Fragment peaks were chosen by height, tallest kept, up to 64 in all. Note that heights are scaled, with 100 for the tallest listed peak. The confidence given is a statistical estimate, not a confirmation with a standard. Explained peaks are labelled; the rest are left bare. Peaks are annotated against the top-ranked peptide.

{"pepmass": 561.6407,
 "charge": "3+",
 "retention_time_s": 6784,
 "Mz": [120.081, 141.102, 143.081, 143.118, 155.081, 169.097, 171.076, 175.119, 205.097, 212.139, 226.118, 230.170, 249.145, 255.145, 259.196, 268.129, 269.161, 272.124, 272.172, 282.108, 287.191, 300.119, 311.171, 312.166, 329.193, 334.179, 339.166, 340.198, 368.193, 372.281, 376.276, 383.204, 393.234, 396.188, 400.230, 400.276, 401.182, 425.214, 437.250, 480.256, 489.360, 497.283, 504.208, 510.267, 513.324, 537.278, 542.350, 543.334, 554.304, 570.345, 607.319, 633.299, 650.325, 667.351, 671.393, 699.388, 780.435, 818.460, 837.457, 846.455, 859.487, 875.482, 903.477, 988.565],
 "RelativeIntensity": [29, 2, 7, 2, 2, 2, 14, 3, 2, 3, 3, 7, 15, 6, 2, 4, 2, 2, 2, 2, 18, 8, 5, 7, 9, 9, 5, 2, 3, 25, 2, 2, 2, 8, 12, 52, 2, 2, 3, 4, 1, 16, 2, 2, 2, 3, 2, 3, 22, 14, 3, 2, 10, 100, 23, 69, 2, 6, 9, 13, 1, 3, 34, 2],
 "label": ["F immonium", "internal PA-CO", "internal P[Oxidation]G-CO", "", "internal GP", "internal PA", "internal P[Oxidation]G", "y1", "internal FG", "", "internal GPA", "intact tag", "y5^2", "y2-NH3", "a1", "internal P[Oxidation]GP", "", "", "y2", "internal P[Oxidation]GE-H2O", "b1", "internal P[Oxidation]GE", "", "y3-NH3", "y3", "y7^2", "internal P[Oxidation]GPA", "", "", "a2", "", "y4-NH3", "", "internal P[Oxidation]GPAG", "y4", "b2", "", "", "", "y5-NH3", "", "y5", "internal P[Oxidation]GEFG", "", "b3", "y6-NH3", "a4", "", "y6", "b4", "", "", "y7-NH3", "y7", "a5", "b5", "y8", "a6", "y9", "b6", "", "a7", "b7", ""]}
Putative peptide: [TMT6plex]-GIP[Oxidation]GEFGLP[Oxidation]GPAGPR, fairly high
Mods: a TMT 6/10/11-plex tag on the N-terminus, oxidation on P3 and oxidation on P9
Molecular formula: C73[13C]4H120N19[15N]O22
Calculated monoisotopic mass: 1681.8991 Da
Share of listed intensity explained: 93%
Bond coverage: 14 of 14
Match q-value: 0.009
Protein's organism: Sus scrofa
Observed mass: 1681.900 Da

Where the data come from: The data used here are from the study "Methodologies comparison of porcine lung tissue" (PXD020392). Species: Sus scrofa domesticus. The study compares lung proteomes of control pigs and pigs that breathed hydrogen sulfide, using this as a test case for MS2, SPS-MS3 and real-time-search MS3 acquisition of TMT-labelled peptides. All conditions are pooled in one TMT 11-plex, so each run holds a mix of control and H2S samples and differs only in acquisition method. Conditions of this sample: material: lung tissue; tmt mix: control and hydrogen sulfide inhalation lung samples; fraction: fraction 4. Digestion protease: trypsin. The instrument in this experiment was Orbitrap Fusion Lumos; ions were fragmented by HCD.